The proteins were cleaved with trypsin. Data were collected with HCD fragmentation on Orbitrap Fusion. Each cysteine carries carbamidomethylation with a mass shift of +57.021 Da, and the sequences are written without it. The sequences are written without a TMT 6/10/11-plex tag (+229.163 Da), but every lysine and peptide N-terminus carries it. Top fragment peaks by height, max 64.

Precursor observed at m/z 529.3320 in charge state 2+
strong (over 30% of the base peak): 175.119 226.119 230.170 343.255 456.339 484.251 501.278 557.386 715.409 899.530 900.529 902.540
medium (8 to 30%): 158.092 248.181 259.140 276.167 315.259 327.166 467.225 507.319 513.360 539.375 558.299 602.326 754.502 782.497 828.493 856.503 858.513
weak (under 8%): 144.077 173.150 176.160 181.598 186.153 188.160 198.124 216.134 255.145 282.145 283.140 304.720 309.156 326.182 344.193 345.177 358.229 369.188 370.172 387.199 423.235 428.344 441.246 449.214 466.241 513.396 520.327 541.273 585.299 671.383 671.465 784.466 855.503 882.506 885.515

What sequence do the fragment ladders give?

The precursor m/z of 529.3320 at charge 2+ translates to a neutral mass of 1056.649 Da.

The y-ion series, read from the C-terminus, with a start of 19.018 (water plus a proton):
y1 175.119: +156.101 = R
y2 276.167: +101.048 = T
y4 501.278: +225.111 = a gap that may be P + Q (this step gives no order)
y5 602.326: +101.048 = T
y6 715.409: +113.083 = L/I
Between the last y ion and the whole peptide (MH+): 342.25 = L/I with the terminal +229.16

Starting from a proton (1.007), the b series reads from the N-terminus:
b1 343.255: +342.248 = L/I with the terminal +229.16
b2 456.339: +113.084 = L/I
b3 557.386: +101.047 = T
b5 782.497: +225.111 = a gap that may be P + Q (this step gives no order)
Gap from the last b ion to MH+ - H2O: 257.15 = a gap that may be R + T (this step gives no order)

These steps get as far as LLT(225.111 Da)TR, leaving the gaps open. L stands for leucine or isoleucine, which have the same mass.

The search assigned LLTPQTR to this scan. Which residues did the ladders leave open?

PQ accounts for the 225.111 gap (calc. 225.111).
The peptide's calculated mass is 1056.649 Da.

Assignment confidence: very likely, 95%
Ions assigned:
158.092 → y1-NH3
175.119 → y1
198.124 → internal PQ-CO
226.119 → internal PQ
230.170 → whole tag
259.140 → y2-NH3
276.167 → y2
309.156 → internal TPQ-H2O
315.259 → a1
327.166 → internal TPQ
343.255 → b1
387.199 → y3-NH3
428.344 → a2
456.339 → b2
484.251 → y4-NH3
501.278 → y4
520.327 → precursor-H2O^2+
539.375 → b3-H2O
557.386 → b3
585.299 → y5-NH3
602.326 → y5
715.409 → y6
754.502 → a5
782.497 → b5